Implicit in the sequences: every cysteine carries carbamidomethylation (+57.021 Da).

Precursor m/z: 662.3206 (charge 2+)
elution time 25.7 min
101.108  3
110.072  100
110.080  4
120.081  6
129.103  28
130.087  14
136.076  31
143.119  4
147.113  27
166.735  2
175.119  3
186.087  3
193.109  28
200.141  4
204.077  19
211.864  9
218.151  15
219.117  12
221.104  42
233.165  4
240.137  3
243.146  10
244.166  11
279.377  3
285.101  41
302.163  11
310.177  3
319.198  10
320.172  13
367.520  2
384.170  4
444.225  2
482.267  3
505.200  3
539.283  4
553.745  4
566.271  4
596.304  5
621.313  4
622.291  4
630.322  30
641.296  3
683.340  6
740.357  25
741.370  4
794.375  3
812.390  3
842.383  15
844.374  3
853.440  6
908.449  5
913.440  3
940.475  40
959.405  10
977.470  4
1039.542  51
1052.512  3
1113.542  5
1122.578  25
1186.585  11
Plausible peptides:
  HM[Oxidation]VSLGSGGYTAK | 0.99
Modified residues: oxidation on M2 | Share of listed intensity explained: 74% | Organism: Clostridioides difficile
Assignments: {"imm. H": 110.072, "y(11)+": 1039.542, "b(2)-CH4SO+": 221.104, "b(2)+": 285.101, "y(10)+": 940.475, "imm. Y": 136.076, "parent-CH4SO++": 630.322, "y(1)-H2O+": 129.103, "y(1)+": 147.113, "y(8)+": 740.357, "y(12)-CH4SO+": 1122.578, "y(2)+": 218.151, "b(9)+": 842.383, "y(1)-NH3+": 130.087, "b(3)-CH4SO+": 320.172, "y(12)+": 1186.585, "y(3)+": 319.198, "y(7)+": 683.340, "y(9)+": 853.440, "y(6)+": 596.304, "b(11)++": 553.745, "y(5)+": 539.283, "y(2)-H2O+": 200.141, "b(5)-H2O+": 566.271, "b(3)+": 384.170, "y(4)+": 482.267, "imm. K": 101.108}

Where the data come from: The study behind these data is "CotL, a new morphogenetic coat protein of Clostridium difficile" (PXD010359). Source species: Clostridioides difficile 630. Conditions of this sample: strain: 630; material: spores; extract: total spore proteins, urea 8 M. Enzyme: trypsin. MS instrument: Q Exactive HF | fragmentation: HCD.